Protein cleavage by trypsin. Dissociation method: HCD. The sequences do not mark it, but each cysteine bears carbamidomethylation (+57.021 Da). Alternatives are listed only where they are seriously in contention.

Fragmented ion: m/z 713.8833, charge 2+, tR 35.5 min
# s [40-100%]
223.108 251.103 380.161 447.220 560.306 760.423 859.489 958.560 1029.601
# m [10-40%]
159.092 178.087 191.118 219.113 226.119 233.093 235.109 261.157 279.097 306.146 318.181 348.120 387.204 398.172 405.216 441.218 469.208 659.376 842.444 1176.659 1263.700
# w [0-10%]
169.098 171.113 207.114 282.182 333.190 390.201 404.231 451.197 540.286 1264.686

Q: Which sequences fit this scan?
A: YSFAVVTVLGENK
ID confidence: 99%

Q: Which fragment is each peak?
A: 261.16 y2 | 390.20 y3 | 447.22 y4 | 560.31 y5 | 659.38 y6 | 760.42 y7 | 859.49 y8 | 958.56 y9 | 1029.60 y10 | 1176.66 y11 | 1263.70 y12 | 251.10 b2 | 398.17 b3 | 469.21 b4 | 233.09 b2-18 | 380.16 b3-18 | 451.20 b4-18 | 223.11 a2 | 441.22 a4 | 171.11 int(AV) | 191.12 int(FA-28) | 207.11 int(SF-28) | 219.11 int(FA) | 235.11 int(SF) | 306.15 int(SFA) | 318.18 int(FAV) | 405.22 int(SFAV)